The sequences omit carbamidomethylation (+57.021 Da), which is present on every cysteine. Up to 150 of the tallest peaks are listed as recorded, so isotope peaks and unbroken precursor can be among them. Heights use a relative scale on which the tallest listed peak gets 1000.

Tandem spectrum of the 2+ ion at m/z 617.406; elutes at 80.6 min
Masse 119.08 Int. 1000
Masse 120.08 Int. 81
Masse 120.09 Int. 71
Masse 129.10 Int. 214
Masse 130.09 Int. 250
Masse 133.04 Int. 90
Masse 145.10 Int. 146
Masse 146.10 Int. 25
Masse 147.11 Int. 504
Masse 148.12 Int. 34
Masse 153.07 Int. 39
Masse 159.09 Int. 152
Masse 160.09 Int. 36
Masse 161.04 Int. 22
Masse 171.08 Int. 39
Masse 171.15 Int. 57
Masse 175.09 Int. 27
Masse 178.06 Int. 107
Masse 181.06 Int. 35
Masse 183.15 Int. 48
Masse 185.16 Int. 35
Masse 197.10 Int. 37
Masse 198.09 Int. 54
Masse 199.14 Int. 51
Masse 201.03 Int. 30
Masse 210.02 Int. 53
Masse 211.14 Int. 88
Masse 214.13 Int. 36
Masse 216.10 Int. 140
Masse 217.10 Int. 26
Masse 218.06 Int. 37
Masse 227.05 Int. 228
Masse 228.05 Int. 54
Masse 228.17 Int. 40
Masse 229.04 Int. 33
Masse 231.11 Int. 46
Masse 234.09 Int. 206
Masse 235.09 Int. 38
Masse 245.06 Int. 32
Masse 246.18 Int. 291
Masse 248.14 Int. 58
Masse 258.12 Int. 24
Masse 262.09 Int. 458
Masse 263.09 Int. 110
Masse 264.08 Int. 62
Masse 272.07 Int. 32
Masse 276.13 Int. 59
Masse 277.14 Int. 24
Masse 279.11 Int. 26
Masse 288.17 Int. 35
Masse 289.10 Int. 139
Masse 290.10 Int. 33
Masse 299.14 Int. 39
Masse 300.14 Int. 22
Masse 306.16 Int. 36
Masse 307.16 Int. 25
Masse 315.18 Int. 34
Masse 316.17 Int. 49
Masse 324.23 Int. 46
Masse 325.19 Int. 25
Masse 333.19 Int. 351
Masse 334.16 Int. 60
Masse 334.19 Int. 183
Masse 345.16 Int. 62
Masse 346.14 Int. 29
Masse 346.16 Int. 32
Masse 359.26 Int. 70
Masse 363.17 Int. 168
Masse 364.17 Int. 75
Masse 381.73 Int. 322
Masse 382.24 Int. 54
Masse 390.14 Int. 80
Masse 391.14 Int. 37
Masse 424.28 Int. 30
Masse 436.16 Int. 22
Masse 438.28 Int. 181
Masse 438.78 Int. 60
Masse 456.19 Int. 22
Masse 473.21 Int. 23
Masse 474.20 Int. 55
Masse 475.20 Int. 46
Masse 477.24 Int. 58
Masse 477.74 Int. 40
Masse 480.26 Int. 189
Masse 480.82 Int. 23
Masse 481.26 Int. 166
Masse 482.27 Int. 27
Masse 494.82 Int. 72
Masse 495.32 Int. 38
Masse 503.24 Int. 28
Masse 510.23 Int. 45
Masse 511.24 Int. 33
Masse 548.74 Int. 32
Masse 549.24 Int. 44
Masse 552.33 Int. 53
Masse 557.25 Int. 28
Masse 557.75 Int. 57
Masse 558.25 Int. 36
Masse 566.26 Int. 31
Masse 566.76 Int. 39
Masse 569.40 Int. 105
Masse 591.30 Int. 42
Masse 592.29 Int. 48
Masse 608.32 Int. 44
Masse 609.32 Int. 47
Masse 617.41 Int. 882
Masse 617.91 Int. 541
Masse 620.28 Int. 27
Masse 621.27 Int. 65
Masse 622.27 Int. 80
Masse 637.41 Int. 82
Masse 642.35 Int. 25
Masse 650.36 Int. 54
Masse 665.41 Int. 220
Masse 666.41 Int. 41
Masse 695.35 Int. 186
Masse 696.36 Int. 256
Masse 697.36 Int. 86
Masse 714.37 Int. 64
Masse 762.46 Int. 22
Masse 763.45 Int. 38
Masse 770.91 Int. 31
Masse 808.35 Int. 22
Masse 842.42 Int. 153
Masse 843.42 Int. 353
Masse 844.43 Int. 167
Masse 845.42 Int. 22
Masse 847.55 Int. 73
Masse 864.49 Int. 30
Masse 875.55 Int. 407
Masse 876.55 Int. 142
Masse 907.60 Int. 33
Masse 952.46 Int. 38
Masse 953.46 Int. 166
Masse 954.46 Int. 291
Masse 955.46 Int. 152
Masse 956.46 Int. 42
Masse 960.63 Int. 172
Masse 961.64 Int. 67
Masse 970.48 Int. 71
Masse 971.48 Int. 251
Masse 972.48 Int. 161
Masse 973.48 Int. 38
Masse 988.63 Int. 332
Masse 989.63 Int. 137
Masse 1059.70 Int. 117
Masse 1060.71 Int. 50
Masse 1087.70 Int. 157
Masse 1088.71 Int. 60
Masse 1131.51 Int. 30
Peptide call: GRLPQIPLIVK
Est. probability: 0.99
Runners-up: none
Mods: none | Cleavages seen: 8 of 10 | Source protein: 60s ribosomal protein l28 (A0A0F7SY71) | Location: 115-125 | Protein's organism: Phaffia rhodozyma | Stretches of unproven order: G1-R2, P4-Q5
Explained peaks: 617.41: precursor(2+); 617.91: precursor(2+) 13C; 147.11: y1; 875.55: b8; 988.63: b9; 381.73: b7(2+); 246.18: y2; 130.09: y1-NH3; 665.41: b6; 129.10: y1-H2O; 438.28: b8(2+); 960.63: a9; 1087.70: b10; 876.55: b8 13C; 989.63: b9 13C; 1059.70: a10; 569.40: y5; 637.41: a6; 847.55: a8; 494.82: b9(2+); 359.26: y3; 961.64: a9 13C; 438.78: b8(2+) 13C; 1088.71: b10 13C; 382.24: b7(2+) 13C; 552.33: b5; 1060.71: a10 13C; 324.23: int(IPL); 666.41: b6 13C; 228.17: y2-H2O; 495.32: b9(2+) 13C; 197.10: b2-NH3; 214.13: b2; 148.12: y1 13C; 907.60: y8; 762.46: b7
Apparently also in the isolation window: TCQFSQFWK, charge 2, m/z 616.28; its peaks: 262.09: b2; 333.19: y2; 390.14: b3; 480.26: y3; 608.32: y4; 695.35: y5; 842.42: y6; 970.48: y7

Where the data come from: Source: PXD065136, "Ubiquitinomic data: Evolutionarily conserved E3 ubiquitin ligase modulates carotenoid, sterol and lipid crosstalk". The sample under study is from Phaffia rhodozyma. Sample details: strain: CBS 6938; genotype: wild type; material: cells; time: 12 h culture; extract: K-ε-GG ubiquitin remnant peptide enrichment. The protein sample was treated with trypsin for digestion. Instrument = Q Exactive HF-X; fragmentation = HCD.